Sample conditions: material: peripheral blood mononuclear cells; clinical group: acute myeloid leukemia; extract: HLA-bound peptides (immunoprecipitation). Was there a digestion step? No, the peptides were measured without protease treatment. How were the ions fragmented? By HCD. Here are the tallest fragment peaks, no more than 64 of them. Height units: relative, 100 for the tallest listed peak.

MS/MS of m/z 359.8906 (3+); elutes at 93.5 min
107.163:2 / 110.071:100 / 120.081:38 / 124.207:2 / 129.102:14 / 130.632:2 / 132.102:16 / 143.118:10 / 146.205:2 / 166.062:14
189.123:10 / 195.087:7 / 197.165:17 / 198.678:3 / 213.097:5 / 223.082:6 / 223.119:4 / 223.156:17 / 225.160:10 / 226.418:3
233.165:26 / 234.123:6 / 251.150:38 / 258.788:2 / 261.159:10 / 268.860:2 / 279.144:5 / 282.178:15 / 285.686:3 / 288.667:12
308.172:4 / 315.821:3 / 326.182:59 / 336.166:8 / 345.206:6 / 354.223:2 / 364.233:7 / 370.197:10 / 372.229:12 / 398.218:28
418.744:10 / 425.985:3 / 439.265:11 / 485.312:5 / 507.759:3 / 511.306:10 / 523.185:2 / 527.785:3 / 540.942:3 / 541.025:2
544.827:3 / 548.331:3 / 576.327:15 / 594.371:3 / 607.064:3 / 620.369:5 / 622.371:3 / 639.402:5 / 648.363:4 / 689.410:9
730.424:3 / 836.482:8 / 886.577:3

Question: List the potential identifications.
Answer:
1. KIFLHIHGL | almost certain

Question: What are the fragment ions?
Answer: H immonium = 110.071, F immonium = 120.081, y1 = 132.102, y2 = 189.123, internal-HG = 195.087, internal-LH-CO = 223.156, b2-NH3 = 225.160, internal-IF-CO = 233.165, internal-LH = 251.150, internal-IF = 261.159, y5^2 = 288.667, y3-H2O = 308.172, y3 = 326.182, y6^2 = 345.206, internal-LHI = 364.233, b3-NH3 = 372.229, internal-FLH = 398.218, y7^2 = 418.744, y4 = 439.265, b4-NH3 = 485.312, internal-IFLH = 511.306, y5 = 576.327, b5-NH3 = 622.371, b5 = 639.402, y6 = 689.410, y7 = 836.482

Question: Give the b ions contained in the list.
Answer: b5.

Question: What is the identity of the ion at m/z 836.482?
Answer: The peak at m/z 836.482 belongs to y7, i.e. the last 7 residues (FLHIHGL), charge 1+.

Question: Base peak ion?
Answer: The signal at m/z 110.071 corresponds to H immonium, namely the immonium ion of histidine.

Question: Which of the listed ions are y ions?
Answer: y1, y2, y3, y4, y5, y6 and y7.